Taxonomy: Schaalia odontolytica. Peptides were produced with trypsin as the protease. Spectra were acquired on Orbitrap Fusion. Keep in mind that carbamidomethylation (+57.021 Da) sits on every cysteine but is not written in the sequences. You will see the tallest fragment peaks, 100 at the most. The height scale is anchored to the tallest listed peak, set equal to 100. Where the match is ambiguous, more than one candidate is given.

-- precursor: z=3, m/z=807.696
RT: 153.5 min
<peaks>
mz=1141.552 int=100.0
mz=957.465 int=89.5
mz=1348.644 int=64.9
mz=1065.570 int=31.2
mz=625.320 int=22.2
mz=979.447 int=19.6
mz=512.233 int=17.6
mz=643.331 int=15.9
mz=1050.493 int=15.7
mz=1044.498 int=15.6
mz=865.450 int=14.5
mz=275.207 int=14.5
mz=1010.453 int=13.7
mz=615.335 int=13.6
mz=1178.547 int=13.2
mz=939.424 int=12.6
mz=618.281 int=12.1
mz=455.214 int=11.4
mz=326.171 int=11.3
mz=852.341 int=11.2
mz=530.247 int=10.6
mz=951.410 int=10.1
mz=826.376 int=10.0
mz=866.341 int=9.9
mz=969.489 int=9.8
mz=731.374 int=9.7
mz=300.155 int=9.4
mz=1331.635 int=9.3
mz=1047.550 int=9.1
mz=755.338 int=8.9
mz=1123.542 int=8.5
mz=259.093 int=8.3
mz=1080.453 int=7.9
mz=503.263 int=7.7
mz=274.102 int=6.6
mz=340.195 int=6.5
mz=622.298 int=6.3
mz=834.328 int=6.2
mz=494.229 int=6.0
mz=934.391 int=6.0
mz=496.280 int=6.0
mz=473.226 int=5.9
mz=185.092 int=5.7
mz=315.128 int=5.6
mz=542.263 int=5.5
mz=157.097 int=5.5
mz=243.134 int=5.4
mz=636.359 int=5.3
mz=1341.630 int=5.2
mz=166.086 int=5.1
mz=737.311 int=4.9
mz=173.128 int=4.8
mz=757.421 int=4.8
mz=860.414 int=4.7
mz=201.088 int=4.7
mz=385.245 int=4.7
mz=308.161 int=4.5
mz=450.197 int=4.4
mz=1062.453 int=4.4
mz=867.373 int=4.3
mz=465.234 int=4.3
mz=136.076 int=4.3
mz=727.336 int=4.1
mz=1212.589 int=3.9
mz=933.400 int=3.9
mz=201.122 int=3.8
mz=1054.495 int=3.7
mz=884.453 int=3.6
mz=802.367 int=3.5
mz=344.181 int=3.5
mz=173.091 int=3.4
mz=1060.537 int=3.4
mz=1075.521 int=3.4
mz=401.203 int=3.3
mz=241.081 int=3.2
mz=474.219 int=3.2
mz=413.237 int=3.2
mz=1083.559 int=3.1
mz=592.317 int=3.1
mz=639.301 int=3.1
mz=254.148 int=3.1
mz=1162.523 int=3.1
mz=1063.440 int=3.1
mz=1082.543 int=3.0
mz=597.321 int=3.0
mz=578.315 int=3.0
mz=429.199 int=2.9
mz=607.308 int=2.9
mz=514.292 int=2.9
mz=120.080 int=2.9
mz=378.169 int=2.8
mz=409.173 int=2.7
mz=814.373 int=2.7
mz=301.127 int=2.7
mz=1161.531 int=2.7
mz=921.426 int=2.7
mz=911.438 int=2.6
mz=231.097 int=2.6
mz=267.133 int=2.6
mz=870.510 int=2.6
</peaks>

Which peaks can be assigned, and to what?
136.076: Y immonium | 173.091: a2 | 201.088: b2 | 274.102: DTG internal | 315.128: b3 | 340.195: y3 | 429.199: VEEA internal | 455.214: PELD internal | 503.263: y4 | 618.281: y5 | 639.301: PSPELD internal | 731.374: y6 | 755.338: PELDYH internal | 834.328: b8-18 | 852.341: b8 | 860.414: y7 | 933.400: b9-18 | 934.391: b9-17 | 951.410: b9 | 957.465: y8 | 1044.498: y9 | 1062.453: b10-18 | 1063.440: b10-17 | 1080.453: b10 | 1123.542: y10-18 | 1141.552: y10 | 1212.589: y11 | 1341.630: y12

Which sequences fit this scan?
* AENYTDTGVEEAPSPELDYHAL: 0.99

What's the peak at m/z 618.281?
The signal at m/z 618.281 is annotated y5: the last 5 residues (DYHAL), charge 1+.

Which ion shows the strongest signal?
That's y10 at m/z 1141.552, in other words the last 10 residues (PSPELDYHAL), charge 1+.

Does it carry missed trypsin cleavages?
There are none.

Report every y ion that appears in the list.
y3, y4, y5, y6, y7, y8, y9, y10, y11 and y12.